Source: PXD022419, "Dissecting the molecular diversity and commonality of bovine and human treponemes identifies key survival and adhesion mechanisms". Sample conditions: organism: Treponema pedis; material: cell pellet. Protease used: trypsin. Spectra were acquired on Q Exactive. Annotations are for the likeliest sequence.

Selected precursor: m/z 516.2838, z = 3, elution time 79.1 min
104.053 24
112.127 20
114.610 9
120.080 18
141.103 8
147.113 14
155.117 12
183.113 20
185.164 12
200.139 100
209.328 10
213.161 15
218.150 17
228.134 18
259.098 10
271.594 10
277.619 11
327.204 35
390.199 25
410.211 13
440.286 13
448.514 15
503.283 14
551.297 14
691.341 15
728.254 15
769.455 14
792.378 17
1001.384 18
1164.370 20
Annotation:
y_1	147.113
y_2	218.150
y_4	390.199
y_5	503.283
y_7	691.341
b_2	228.134
b_3	327.204
b_4	440.286
a_2	200.139
internal-IV-CO	185.164
internal-IV	213.161
imm M	104.053
Ranked matches:
#1 NIVLAMLTGMIGDAK, 0.99
Mods: none | Formula: C67H119N17O20S2 | Explained intensity: 54% | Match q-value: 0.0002